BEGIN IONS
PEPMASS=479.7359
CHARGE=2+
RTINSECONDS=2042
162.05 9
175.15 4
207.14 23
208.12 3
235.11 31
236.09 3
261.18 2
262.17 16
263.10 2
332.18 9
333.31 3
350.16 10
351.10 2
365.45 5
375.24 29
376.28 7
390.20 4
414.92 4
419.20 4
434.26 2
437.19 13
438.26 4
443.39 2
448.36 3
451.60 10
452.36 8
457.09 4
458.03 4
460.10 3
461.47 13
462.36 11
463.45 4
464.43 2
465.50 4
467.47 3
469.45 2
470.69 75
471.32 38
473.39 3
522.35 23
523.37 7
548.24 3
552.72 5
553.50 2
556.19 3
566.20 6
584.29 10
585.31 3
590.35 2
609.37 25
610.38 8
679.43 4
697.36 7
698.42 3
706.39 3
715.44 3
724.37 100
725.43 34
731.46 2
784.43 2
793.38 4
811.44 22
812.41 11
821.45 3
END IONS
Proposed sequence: FSDSFLSR
ID confidence: secure, 99%
Not ruled out: none in contention
Elemental formula: C43H63N11O14 | Calculated monoisotopic mass: 957.4556 Da | Precursor error: +1.7 ppm | Matched intensity: 73% | Backbone bonds with an ion: 7 of 7 | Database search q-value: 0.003 | Residues the ladder does not order: none
Assignments: 175.15 is y(1); 262.17 is y(2); 375.24 is y(3); 522.35 is y(4); 609.37 is y(5); 724.37 is y(6); 811.44 is y(7); 235.11 is b(2); 350.16 is b(3); 437.19 is b(4); 584.29 is b(5); 697.36 is b(6); 784.43 is b(7); 706.39 is y(6)-H2O; 793.38 is y(7)-H2O; 332.18 is b(3)-H2O; 419.20 is b(4)-H2O; 566.20 is b(5)-H2O; 207.14 is a(2); 470.69 is precursor-H2O++; 351.10 is b(3) M+1; 376.28 is y(3) M+1; 438.26 is b(4) M+1; 523.37 is y(4) M+1; 585.31 is b(5) M+1; 610.38 is y(5) M+1; 698.42 is b(6) M+1; 725.43 is y(6) M+1; 812.41 is y(7) M+1

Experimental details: The sample: run type: standard; material: synthetic tryptic peptide pool. Run on Orbitrap Fusion ETD, fragmented with CID. Fragment m/z values are accurate only to about 0.5. The peptides are synthetic standards.